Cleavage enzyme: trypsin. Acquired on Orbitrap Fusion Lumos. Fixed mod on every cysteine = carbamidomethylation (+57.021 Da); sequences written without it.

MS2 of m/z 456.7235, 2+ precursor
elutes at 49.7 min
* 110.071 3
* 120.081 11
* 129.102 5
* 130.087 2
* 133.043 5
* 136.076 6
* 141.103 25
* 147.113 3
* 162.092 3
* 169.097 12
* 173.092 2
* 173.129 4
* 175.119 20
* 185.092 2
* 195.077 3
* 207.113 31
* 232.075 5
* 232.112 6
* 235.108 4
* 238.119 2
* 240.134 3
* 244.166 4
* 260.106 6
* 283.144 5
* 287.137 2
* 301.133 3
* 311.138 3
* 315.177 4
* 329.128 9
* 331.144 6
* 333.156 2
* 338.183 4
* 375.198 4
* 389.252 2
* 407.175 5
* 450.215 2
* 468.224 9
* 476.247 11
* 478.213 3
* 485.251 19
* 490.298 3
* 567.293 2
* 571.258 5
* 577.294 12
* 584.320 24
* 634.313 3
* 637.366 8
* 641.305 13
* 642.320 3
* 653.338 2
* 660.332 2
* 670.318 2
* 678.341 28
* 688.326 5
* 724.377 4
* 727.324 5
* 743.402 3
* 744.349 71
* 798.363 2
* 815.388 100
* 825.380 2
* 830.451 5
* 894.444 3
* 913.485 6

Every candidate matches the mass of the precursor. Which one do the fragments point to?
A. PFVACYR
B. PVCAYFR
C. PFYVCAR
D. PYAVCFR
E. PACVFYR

Candidate E. Matched fragment ions of the b and y series: 3 for A, 3 for B, 2 for C, 2 for D and 8 for E.

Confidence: 0.99
Fragment assignments: 120.081 immonium F, 133.043 immonium C(cam), 136.076 immonium Y, 141.103 a2, 169.097 b2, 175.119 y1, 232.075 int AC, 232.112 int CV-CO, 260.106 int CV, 283.144 int FY-CO, 301.133 a3, 311.138 int FY, 329.128 b3, 331.144 int ACV, 338.183 y2, 407.175 int CVF, 468.224 y3-NH3, 478.213 int ACVF, 485.251 y3, 567.293 y4-NH3, 584.320 y4, 727.324 y5-NH3, 744.349 y5, 798.363 y6-NH3, 815.388 y6